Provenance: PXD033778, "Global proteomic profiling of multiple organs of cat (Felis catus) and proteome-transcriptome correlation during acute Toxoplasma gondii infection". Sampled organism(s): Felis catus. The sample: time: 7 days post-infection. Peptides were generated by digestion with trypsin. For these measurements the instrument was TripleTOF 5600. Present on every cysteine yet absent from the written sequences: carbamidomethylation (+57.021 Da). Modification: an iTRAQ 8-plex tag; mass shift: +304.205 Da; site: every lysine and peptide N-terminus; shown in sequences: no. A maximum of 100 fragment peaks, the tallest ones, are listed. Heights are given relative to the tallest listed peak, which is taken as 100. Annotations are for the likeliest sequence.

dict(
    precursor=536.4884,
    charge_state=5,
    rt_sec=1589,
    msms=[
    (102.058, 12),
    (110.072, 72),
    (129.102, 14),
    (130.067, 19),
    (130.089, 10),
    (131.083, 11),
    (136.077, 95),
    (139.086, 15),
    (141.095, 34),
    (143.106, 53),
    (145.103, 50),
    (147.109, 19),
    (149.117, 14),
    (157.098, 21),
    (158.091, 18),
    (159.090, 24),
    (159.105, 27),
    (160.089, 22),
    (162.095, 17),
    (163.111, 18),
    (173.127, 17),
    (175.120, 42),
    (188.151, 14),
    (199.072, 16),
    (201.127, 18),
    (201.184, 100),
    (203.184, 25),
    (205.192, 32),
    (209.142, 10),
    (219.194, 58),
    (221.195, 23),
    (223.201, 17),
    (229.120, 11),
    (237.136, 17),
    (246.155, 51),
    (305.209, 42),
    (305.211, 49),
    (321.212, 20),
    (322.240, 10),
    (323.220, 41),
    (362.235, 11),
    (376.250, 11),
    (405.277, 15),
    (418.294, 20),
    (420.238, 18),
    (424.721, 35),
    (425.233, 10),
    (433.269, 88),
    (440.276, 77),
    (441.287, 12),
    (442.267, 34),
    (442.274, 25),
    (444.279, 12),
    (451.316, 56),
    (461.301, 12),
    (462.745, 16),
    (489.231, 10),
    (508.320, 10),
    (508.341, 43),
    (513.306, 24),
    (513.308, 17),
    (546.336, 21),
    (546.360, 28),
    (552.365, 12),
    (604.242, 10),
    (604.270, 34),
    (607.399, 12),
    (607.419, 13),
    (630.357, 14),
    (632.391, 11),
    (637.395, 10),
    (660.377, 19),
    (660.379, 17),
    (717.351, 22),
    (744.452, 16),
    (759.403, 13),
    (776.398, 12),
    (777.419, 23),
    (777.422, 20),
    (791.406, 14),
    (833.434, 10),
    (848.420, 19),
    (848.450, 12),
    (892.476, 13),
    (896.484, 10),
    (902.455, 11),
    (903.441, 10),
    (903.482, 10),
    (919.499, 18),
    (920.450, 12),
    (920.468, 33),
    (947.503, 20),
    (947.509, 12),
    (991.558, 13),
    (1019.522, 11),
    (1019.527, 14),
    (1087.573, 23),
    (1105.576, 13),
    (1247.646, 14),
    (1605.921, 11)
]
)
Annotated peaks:
| m/z | ion |
|---|---|
| 451.316 | y1 |
| 508.341 | y2 |
| 607.399 | y3 |
| 744.452 | y4 |
| 420.238 | y10 3+ |
| 442.274 | b1 |
| 513.308 | b2 |
| 660.377 | b3 |
| 791.406 | b4 |
| 848.450 | b5 |
| 424.721 | b5 2+ |
| 947.509 | b6 |
| 1105.576 | b8 |
| 513.306 | y7-H2O 2+ |
| 1087.573 | b8-H2O |
| 632.391 | a3 |
| 110.072 | immonium H |
| 305.211 | whole tag |
Possible peptides:
1) HAFMGVASVESASGEAVHVGK, probability 0.99
Mods: only the fixed ones; Formula: C103[13C]14H188N32[15N]2O35S; Precursor mass error: -1.9 ppm; Matched intensity: 20%; Bonds covered: 12 of 20; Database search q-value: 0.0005; From protein: Alpha-2-HS-glycoprotein (AHSG, A0ABI7YYG7); Residues the ladder does not order: A7-S8, V9-S11, A12-V17